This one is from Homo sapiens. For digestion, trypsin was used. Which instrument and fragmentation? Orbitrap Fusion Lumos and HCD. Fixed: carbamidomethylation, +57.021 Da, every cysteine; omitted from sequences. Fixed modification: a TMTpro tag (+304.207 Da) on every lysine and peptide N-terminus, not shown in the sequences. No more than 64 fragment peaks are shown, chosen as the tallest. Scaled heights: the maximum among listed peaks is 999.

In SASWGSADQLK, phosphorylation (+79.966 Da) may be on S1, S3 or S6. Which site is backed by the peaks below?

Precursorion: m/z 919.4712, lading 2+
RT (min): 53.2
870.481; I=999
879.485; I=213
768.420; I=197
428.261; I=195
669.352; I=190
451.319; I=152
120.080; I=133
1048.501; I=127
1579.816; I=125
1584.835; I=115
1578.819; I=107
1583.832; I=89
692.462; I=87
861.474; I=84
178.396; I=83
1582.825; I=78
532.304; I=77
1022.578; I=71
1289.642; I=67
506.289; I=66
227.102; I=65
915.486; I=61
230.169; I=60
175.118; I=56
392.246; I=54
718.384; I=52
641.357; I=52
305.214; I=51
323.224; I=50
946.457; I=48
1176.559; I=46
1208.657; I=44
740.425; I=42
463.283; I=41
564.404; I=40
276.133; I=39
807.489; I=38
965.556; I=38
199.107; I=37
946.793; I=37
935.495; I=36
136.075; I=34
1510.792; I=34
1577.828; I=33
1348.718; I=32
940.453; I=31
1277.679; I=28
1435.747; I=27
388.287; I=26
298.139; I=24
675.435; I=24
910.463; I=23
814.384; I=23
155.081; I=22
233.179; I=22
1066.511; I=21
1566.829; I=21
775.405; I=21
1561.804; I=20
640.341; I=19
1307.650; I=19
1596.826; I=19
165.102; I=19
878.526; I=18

S3 bears the modification, and the peptide is SAS(ph)WGSADQLK. b1 at 392.246 and b2 at 463.283 can be explained by S3 but not by S1. Judged by y6 at 965.556, y7 at 1022.578 and y8 at 1208.657, the fit is to S3 and not to S6.

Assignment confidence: very high
Assignments: tag ion = 305.21, b1 = 392.25, y1 = 451.32, b2 = 463.28, b3-H3PO4 = 532.30, y2 = 564.40, y3-NH3 = 675.44, y3 = 692.46, b4-H3PO4 = 718.38, b5-H3PO4 = 775.41, y4 = 807.49, parent-H3PO4^2 = 870.48, y5 = 878.53, parent-H2O^2 = 910.46, y6 = 965.56, y7 = 1022.58, b8-H3PO4 = 1048.50, b9-H3PO4 = 1176.56, y8 = 1208.66, y9-H3PO4 = 1277.68, b10-H3PO4 = 1289.64, y10-H3PO4 = 1348.72